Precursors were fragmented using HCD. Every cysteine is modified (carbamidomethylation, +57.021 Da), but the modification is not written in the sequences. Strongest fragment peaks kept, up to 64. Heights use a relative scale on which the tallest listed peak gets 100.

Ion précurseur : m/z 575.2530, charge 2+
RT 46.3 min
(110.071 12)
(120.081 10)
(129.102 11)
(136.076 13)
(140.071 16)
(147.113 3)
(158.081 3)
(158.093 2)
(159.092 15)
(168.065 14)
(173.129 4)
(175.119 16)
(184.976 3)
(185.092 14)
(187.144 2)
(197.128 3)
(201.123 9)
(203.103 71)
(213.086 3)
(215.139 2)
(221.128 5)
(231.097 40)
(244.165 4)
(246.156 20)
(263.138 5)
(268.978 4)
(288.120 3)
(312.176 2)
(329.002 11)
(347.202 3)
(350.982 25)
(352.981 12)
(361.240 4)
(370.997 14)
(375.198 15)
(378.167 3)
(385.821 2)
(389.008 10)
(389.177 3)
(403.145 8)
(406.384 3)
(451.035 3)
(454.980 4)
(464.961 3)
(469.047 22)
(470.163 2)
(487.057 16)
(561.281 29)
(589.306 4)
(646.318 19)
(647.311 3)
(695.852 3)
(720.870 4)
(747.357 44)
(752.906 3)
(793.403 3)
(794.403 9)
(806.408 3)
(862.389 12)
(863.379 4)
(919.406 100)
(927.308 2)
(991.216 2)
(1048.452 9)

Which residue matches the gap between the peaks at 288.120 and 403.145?
A difference of 115.025 is observed; it matches aspartate (D), residue mass 115.027.

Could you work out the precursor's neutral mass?
With 1.00728 as the proton mass, (m/z − 1.00728) × 2 = 1148.491 Da.

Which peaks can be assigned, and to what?
y1-NH3 = 158.093; immonium W = 159.092; y1 = 175.119; a2 = 203.103; b2-H2O = 213.086; b2 = 231.097; y2 = 246.156; b3 = 288.120; y3 = 375.198; b4 = 403.145; y4 = 561.281; y5 = 747.357; y6 = 862.389; y7 = 919.406; y8 = 1048.452

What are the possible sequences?
TEGDWWEAR [99%]

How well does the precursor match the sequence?
Theoretical m/z = 575.2516, thus error = +2.4 ppm.

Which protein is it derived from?
Tyrosine-protein kinase Yes (YES1, P07947), residues 124 to 132; it is shared, with other genes numbering 1.